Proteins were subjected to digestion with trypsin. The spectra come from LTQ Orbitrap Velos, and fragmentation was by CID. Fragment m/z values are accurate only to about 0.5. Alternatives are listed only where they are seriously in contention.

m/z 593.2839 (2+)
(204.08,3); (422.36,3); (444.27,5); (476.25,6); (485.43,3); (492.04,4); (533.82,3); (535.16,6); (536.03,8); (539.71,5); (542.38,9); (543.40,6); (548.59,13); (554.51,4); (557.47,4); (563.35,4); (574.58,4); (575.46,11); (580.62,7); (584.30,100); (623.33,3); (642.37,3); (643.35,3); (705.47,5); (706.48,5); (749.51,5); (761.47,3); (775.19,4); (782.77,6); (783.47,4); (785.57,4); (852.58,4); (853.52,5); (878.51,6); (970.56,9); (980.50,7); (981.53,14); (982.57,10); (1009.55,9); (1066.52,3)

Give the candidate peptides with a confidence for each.
#1 KYLASWEMGT	very strong

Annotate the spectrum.
476.25 b4; 563.35 b5; 584.30 prec-H2O++; 623.33 y5; 749.51 b6; 878.51 b7; 981.53 a8; 1009.55 b8; 1066.52 b9

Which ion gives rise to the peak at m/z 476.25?
m/z 476.25: b4, the first 4 residues (KYLA), charge 1+.